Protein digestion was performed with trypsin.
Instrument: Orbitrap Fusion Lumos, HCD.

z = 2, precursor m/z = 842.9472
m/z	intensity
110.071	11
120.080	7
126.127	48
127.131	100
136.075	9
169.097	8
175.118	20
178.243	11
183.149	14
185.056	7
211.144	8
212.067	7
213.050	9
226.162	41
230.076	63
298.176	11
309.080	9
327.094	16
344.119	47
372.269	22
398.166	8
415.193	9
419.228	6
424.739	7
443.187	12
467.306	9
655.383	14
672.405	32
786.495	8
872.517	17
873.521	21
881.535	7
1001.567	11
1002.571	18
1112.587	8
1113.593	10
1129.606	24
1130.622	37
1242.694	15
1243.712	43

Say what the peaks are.
175.118 -> y1, 212.067 -> b2-H2O, 213.050 -> b2-NH3, 230.076 -> b2, 298.176 -> SLP internal, 327.094 -> b3-NH3, 344.119 -> b3, 415.193 -> a4, 443.187 -> b4, 655.383 -> y6-NH3, 672.405 -> y6, 872.517 -> y8, 1001.567 -> y9, 1112.587 -> y10-NH3, 1113.593 -> y10-NH3+i, 1129.606 -> y10, 1242.694 -> y11

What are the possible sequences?
DNNVIQESLPISSLR
Chance of being right: 99%

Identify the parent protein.
Translation initiation factor IF-2 (infB, A0AA45L416), residues 978 to 992.

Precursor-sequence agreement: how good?
With a calculated m/z of 842.9469, the error comes to +0.4 ppm.